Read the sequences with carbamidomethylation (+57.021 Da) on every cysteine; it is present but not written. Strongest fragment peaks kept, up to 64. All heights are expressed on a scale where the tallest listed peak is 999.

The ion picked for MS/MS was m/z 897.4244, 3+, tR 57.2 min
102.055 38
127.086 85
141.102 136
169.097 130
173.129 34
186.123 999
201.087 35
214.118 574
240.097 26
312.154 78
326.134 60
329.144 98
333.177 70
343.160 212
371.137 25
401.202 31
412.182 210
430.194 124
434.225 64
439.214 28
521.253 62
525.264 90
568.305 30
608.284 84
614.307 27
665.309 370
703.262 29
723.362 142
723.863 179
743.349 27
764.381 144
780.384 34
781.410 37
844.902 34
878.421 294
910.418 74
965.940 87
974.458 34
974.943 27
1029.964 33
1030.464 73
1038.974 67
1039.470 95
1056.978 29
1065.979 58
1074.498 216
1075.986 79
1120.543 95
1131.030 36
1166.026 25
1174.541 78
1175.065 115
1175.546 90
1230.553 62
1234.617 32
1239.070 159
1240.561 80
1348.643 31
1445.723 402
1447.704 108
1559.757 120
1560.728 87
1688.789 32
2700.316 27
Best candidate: NVESIAEQMENPDLKNVGSSTGEKN (99%)
PTMs: none; Molecular formula: C109H180N32O45S; Calculated mass: 2689.2501 Da; Precursor error: +0.5 ppm; Matched intensity: 71%; Protein match: NAD-dependent protein deacetylase sirtuin-1 (SIRT1, Q96EB6); Species: Homo sapiens; Precursor neutral mass: 2689.251 Da; Residues the ladder does not order: N1-V2, D13-L14, K15-N16, V17-N25
Peaks accounted for:
- 102.055: Imm-E
- 186.123: a2
- 201.087: internal AE
- 214.118: b2
- 326.134: b3-NH3
- 329.144: internal AEQ
- 343.160: b3
- 401.202: internal ESIA
- 412.182: b4-H2O
- 430.194: b4
- 525.264: b5-H2O
- 568.305: internal PDLKN
- 614.307: b6
- 723.362: y14^2
- 723.863: y14^2 M+1
- 743.349: b7
- 780.384: y15^2
- 844.902: y16^2
- 878.421: y9
- 910.418: y17^2
- 965.940: y18-NH3^2
- 974.458: y18^2
- 1029.964: y19-H2O^2
- 1030.464: y19-NH3^2
- 1038.974: y19^2
- 1039.470: y19^2 M+1
- 1065.979: y20-NH3^2
- 1074.498: y20^2
- 1120.543: y11
- 1131.030: y21^2
- 1166.026: y22-NH3^2
- 1174.541: y22^2
- 1230.553: y23-NH3^2
- 1239.070: y23^2
- 1348.643: y13
- 1445.723: y14
- 1559.757: y15
- 1688.789: y16

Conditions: Source organism: Homo sapiens. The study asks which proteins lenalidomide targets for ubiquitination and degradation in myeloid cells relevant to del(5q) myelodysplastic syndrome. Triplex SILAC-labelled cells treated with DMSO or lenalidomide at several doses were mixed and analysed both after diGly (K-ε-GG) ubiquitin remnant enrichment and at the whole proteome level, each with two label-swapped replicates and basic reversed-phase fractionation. Conditions of this sample: extract: diGly (K-epsilon-GG) ubiquitin remnant enrichment; method: triplex SILAC (light/medium/heavy), basic reversed-phase fractionation, Q Exactive; silac mix: light lenalidomide 1 uM, medium lenalidomide 0.1 uM, heavy DMSO; fraction: 5. MS2 fragmentation method: HCD.